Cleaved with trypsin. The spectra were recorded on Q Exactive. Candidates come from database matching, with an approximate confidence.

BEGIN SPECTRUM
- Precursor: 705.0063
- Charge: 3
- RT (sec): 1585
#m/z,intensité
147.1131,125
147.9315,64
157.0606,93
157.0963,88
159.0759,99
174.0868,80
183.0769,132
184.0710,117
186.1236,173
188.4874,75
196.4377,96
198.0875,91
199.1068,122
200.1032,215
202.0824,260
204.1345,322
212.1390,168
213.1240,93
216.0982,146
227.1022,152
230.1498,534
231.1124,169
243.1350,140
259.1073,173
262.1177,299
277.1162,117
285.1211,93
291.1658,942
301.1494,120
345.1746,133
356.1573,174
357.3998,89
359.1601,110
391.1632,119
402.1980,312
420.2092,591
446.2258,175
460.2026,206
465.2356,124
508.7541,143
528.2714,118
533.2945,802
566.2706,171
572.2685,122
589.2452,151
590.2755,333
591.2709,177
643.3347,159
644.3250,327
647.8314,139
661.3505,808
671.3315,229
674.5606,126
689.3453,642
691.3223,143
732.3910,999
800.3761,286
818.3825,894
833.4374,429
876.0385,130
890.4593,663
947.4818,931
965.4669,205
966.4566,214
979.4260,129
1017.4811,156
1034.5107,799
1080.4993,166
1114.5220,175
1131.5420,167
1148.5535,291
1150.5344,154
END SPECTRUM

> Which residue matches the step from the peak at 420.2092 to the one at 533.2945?
For a gap of 113.0853, the match is leucine or isoleucine (L/I), with residue mass 113.0841.

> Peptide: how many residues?
21 residues long.

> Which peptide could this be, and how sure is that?
TKTDSGVEFNSGGTAQLESGK
Assignment confidence: 99%

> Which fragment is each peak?
y1 at 147.1131; y2 at 204.1345; y3 at 291.1658; y4 at 420.2092; y5 at 533.2945; y6 at 661.3505; y7 at 732.3910; y8 at 833.4374; y9 at 890.4593; y10 at 947.4818; y11 at 1034.5107; y12 at 1148.5535; b2 at 230.1498; b4 at 446.2258; b6 at 590.2755; b7 at 689.3453; b7++ at 345.1746; b8 at 818.3825; b9 at 965.4669; b14++ at 691.3223; y2-H2O at 186.1236; y4-H2O at 402.1980; y6-H2O at 643.3347; y6-NH3 at 644.3250; y10-H2O++ at 465.2356; y11-NH3 at 1017.4811; y11-H2O++ at 508.7541; y12-NH3 at 1131.5420; y12-NH3++ at 566.2706; b2-H2O at 212.1390; b2-NH3 at 213.1240; b3-H2O++ at 157.0963; b6-H2O at 572.2685; b7-H2O at 671.3315; b8-H2O at 800.3761; int GT at 159.0759; int NS-CO at 174.0868; int NS-H2O at 184.0710; int GGT-H2O at 198.0875; int AQ at 200.1032; int NS at 202.0824; int GGT at 216.0982; int LE at 243.1350; int EF-H2O at 259.1073; int FN at 262.1177; int EF at 277.1162; int TAQ at 301.1494; int EFN at 391.1632

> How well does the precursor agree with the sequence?
The error is 0.0 ppm, given a calculated m/z of 705.0063.

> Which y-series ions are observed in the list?
y1, y2, y3, y4, y5, y6, y7, y8, y9, y10, y11 and y12.

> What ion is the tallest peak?
m/z 732.3910: y7, the last 7 residues (AQLESGK), charge 1+.